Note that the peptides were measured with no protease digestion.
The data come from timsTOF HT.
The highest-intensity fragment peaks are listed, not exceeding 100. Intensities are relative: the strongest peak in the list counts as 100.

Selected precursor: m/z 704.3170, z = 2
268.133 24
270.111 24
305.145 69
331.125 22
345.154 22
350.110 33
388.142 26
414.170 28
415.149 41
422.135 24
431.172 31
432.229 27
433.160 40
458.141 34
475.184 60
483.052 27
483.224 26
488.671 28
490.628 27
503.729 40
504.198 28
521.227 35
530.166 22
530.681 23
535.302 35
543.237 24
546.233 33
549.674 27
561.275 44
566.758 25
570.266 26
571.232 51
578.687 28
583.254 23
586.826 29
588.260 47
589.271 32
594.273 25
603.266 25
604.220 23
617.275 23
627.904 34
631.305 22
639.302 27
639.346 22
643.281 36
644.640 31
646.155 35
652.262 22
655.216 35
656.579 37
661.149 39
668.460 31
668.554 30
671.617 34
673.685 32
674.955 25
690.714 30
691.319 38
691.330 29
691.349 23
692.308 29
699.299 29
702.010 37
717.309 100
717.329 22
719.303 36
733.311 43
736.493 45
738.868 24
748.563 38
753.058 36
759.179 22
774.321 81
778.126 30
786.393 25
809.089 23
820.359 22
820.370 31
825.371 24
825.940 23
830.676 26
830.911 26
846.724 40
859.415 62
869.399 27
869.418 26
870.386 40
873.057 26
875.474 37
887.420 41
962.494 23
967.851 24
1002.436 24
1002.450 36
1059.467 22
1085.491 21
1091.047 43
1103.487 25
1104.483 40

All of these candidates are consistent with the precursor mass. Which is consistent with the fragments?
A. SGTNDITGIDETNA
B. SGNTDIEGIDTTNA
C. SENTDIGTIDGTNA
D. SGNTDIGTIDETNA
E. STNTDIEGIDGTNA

(B)
b and y ions with a match: 6 for A, 11 for B, 5 for C, 6 for D and 2 for E.

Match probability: 99%
Peak annotations:
305.145,y3
331.125,internal NTD
475.184,b5
504.198,y5-NH3
521.227,y5
571.232,b6-NH3
588.260,b6
617.275,y6-NH3
691.330,y7
699.299,b7-H2O
717.309,b7
774.321,b8
820.370,y8
859.415,a9
869.399,b9-H2O
870.386,b9-NH3
887.420,b9
1002.436,b10
1085.491,b11-H2O
1103.487,b11